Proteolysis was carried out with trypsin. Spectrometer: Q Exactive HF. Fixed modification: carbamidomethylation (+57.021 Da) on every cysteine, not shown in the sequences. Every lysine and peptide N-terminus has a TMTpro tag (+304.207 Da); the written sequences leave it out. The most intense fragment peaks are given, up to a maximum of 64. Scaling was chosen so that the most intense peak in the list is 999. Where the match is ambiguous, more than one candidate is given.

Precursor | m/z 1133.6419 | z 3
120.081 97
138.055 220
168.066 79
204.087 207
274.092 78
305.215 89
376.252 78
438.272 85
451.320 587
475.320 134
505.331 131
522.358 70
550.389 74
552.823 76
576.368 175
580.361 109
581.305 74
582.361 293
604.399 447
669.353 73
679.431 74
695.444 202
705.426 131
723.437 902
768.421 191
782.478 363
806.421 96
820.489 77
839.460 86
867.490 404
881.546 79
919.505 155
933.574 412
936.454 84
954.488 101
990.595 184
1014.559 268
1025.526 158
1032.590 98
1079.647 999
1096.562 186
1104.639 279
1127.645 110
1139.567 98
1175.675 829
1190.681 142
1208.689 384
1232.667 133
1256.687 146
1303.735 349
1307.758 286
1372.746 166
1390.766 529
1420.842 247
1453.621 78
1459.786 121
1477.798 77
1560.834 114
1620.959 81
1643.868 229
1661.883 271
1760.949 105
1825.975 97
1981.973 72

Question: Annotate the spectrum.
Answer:
120.081: immonium F
305.215: cleaved tag
376.252: b1
451.320: y1
475.320: b2
576.368: b3
581.305: PLGNAQ internal
582.361: y2
695.444: y3
705.426: b4-H2O
723.437: b4
782.478: y4
820.489: b5
881.546: y5
933.574: b6
990.595: b7
1079.647: y7
1104.639: b8
1127.645: precursor-H2O^3
1175.675: b9
1190.681: y8-H2O
1208.689: y8
1303.735: b10
1307.758: y9
1372.746: b11-H2O
1390.766: b11
1420.842: y10
1459.786: b12-H2O
1477.798: b12
1560.834: b13-H2O
1620.959: y12
1661.883: b14-H2O
1760.949: b15-H2O

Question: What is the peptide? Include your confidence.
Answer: {"AVTFPLGNAQSSTTVTVLVEPTVSLMK": 0.99}

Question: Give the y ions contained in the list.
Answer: y1, y2, y3, y4, y5, y7, y8, y9, y10 and y12.

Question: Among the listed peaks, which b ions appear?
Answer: b1, b2, b3, b4, b5, b6, b7, b8, b9, b10, b11 and b12.